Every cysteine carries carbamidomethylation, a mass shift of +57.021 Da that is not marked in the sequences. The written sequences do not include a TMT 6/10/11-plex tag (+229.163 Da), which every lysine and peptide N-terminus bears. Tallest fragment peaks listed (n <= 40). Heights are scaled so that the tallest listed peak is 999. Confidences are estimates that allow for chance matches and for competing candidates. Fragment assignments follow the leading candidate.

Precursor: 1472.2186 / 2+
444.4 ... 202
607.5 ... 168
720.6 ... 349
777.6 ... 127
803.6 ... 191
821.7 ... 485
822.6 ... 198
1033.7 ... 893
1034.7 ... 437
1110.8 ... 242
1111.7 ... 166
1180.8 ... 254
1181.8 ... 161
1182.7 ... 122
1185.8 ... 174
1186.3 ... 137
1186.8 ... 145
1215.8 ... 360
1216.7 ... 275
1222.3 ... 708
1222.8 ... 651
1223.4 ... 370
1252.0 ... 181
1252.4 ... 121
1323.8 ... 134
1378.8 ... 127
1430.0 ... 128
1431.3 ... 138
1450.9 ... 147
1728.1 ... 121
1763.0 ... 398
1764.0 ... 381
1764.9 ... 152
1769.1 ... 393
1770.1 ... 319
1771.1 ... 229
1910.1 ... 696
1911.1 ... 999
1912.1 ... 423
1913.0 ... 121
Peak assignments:
1215.8 y(10)
1378.8 y(11) +Y
1763.0 y(15)
1910.1 y(16) +F
444.4 b(2) +VD
607.5 b(3) +Y
720.6 b(4) +L
821.7 b(5) +T
1033.7 b(7) +PD
1180.8 b(8) +F
1728.1 b(13)
803.6 b(5)-H2O
822.6 b(5) isotope
1034.7 b(7) isotope
1181.8 b(8) isotope
1216.7 y(10) isotope
1764.0 y(15) isotope
Assignment: VDYLTPDFPSLSYPNYYTLMTGR selected as M+1 [probable]
Modified residues: only the fixed ones
Formula: C134[13C]4H201N28[15N]O40S
Calculated monoisotopic mass: 2941.4411 Da
Bond coverage: 8 of 22
From protein: Glycerophosphocholine cholinephosphodiesterase ENPP6 (Enpp6, Q8BGN3)
Protein positions: 60-82
Organism: Mus musculus
Measured neutral mass: 2942.423 Da (M+1 peak)
Residues the ladder does not order: V1-D2, P6-D7, P9-S12, P14-R23

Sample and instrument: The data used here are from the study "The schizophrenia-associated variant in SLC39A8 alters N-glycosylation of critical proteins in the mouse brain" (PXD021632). Sample from Mus musculus. The study asks whether the schizophrenia-associated A391T variant of the manganese transporter SLC39A8 changes protein N-glycosylation in the brain, using homozygous knock-in mice compared with wild type. Cortex N-glycopeptides from several mice were enriched, TMT-labelled, pooled and fractionated by high-pH reversed phase. These runs are fractions of one multiplexed pool. The sample: material: cerebral cortex; time: adult; extract: N-glycopeptides (HILIC and multi-lectin enrichment, PNGase F deglycosylated); fraction: 13. Digestion enzyme: trypsin. Instrument: Orbitrap Fusion Lumos, CID. Fragment m/z values are accurate only to about 0.5.